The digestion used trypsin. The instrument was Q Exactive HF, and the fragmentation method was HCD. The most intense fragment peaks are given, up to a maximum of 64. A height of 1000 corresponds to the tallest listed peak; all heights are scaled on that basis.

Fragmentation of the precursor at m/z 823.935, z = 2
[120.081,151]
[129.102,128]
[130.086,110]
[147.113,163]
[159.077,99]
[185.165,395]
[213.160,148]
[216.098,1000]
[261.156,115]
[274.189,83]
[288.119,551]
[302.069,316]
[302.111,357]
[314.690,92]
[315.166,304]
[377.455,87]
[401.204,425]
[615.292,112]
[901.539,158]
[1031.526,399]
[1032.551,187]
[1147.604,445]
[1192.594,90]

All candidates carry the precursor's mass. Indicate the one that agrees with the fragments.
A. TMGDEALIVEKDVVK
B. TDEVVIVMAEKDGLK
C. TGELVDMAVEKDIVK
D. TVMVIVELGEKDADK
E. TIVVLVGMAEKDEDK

Answer C: TGELVDMAVEKDIVK. Matched b and y ion counts: 1 for A, 1 for B, 7 for C, 1 for D and 1 for E.

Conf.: firm, 99%
Assigned peaks: 129.102 is y1-H2O, 130.086 is y1-NH3, 147.113 is y1, 159.077 is b2, 288.119 is b3, 401.204 is b4, 615.292 is b6, 901.539 is y8, 1147.604 is y10